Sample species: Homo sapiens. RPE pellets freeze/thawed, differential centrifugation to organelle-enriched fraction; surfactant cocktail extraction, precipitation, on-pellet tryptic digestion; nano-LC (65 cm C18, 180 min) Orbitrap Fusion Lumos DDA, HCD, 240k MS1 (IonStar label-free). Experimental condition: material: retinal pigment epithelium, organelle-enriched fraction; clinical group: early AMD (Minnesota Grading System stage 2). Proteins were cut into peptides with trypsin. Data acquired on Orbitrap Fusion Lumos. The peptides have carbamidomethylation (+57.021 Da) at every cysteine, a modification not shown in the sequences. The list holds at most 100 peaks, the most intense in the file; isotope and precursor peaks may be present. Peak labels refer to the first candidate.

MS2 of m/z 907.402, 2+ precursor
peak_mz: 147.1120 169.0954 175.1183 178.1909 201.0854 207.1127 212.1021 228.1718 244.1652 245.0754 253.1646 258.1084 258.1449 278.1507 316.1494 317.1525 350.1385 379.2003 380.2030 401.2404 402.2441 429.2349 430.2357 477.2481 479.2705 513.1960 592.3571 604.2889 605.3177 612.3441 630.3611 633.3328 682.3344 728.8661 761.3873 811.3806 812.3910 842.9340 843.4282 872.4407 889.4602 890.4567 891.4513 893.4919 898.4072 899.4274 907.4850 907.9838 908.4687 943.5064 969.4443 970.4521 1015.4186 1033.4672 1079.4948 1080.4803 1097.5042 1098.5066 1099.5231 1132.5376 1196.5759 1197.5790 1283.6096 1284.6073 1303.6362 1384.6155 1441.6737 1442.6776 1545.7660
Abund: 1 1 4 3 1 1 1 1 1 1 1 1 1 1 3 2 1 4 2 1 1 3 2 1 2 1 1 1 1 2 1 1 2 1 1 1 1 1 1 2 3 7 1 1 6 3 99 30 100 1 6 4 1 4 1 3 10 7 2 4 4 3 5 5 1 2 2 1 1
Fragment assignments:
ion	m/z
y(1)	175.1183
y(5)	682.3344
y(6)	811.3806
y(7)	898.4072
y(8)	969.4443
y(9)	1097.5042
y(10)	1196.5759
y(11)	1283.6096
y(13)	1441.6737
b(3)	258.1084
y(9)-H2O	1079.4948
y(9)-NH3	1080.4803
b(6)-H2O	513.1960
int(AE)	201.0854
int(ED)	245.0754
y(6)+i	812.3910
y(8)+i	970.4521
y(9)+i	1098.5066
y(10)+i	1197.5790
y(11)+i	1284.6073
y(13)+i	1442.6776
Possible identities:
- GAEDGTSVQASESCLFR - 99%
Modified residues: only the fixed ones; Molecular formula: C73H116N22O30S; Monoisotopic mass: 1812.7948 Da; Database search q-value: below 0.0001; Taxon: Homo sapiens